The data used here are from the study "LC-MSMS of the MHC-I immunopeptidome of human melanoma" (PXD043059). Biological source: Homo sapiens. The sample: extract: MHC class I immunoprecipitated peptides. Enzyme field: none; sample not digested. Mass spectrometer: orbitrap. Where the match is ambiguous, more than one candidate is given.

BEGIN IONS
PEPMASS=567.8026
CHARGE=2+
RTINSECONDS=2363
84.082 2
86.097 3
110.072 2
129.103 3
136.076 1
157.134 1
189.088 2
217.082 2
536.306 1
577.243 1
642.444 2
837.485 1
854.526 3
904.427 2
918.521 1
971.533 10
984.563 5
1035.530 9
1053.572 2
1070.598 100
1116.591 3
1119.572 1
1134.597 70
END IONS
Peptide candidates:
1. SEM[Oxidation]ERVRLV: highly likely
Modifications: oxidation on M3; Molecular formula: C46H83N15O16S; Calculated monoisotopic mass: 1133.5863 Da; Precursor error: +3.8 ppm; Intensity explained: 37%; Cleavages seen: 3 of 8; Organism: Homo sapiens
Peak assignments:
y5: 642.44
y7: 918.52
b2: 217.08
b7: 904.43
y7-CH4SO: 854.53
a2: 189.09
p: 1134.60
L/I immonium: 86.10